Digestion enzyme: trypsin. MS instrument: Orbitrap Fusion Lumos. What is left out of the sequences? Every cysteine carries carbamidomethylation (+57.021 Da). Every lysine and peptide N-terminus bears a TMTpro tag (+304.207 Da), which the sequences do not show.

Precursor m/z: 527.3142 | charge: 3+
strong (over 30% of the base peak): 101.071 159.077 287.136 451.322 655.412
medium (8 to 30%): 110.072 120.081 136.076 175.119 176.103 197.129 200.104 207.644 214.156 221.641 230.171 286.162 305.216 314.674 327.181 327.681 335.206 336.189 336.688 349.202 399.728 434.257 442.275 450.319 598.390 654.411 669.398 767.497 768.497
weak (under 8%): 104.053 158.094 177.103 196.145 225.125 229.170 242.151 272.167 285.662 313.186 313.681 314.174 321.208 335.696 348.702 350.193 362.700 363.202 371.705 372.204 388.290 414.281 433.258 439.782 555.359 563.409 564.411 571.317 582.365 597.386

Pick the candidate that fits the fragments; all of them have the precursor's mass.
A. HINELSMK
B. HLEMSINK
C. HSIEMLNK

A: HINELSMK. For the b and y ions, the match counts are 8 for A, 4 for B and 3 for C.

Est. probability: 90%
Fragment assignments:
- imm M, 104.053
- imm H, 110.072
- b1++, 221.641
- cleaved tag, 305.216
- b3++, 335.206
- b4++, 399.728
- a1, 414.281
- b1, 442.275
- y1, 451.322
- b2, 555.359
- y2, 582.365
- b3, 669.398